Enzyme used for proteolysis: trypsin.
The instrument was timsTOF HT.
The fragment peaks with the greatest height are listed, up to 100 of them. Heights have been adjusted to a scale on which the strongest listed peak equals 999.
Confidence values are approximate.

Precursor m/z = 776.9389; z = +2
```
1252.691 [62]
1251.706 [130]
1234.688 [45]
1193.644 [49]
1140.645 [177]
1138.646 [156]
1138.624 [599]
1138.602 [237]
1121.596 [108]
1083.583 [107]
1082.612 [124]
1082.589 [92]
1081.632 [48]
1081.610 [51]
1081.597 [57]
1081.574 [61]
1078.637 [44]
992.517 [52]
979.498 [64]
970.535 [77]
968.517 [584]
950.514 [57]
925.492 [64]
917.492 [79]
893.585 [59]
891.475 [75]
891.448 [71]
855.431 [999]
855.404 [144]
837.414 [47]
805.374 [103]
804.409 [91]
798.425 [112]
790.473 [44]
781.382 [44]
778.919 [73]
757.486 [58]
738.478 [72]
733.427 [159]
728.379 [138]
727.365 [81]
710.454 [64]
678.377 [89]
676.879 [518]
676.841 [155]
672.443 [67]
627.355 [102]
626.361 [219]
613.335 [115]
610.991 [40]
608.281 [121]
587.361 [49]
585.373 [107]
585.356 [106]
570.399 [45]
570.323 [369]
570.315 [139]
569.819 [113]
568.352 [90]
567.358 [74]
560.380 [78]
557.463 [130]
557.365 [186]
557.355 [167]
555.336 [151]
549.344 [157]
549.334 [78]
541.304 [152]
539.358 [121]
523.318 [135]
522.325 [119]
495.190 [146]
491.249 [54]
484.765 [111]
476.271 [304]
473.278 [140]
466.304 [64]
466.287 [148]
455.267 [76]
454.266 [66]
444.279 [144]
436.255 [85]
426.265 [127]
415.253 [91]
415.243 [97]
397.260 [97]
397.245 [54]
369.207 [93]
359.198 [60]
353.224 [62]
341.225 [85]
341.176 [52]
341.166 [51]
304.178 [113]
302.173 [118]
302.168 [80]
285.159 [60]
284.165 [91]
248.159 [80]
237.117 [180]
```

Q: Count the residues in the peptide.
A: 15 residues long.

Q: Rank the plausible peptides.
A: SITIGLLGANHDITK 0.99

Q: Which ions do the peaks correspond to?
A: y(2) 248.16; b(3)-H2O 284.17; b(3) 302.17; b(4)-H2O 397.25; b(4) 415.25; b(5)-H2O 454.27; y(4) 476.27; y(9)^2 484.77; y(10)^2 541.30; a(6) 557.37; b(6)-H2O 567.36; y(11)^2 569.82; b(6) 585.36; y(5) 613.34; y(12)^2 626.36; y(13)^2 676.88; y(6) 727.37; y(14)^2 733.43; y(7)-NH3 781.38; y(7) 798.43; y(8)-H2O 837.41; y(8) 855.43; y(9)-H2O 950.51; y(9) 968.52; y(10) 1081.60; y(11)-NH3 1121.60; y(11) 1138.62; y(12)-NH3 1234.69; y(12) 1251.71

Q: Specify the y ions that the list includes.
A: y2, y4, y5, y6, y7, y8, y9, y10, y11, y12, y13 and y14.

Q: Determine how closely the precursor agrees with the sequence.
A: The error is +0.8 ppm relative to the theoretical m/z of 776.9383.

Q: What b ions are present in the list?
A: b3, b4 and b6.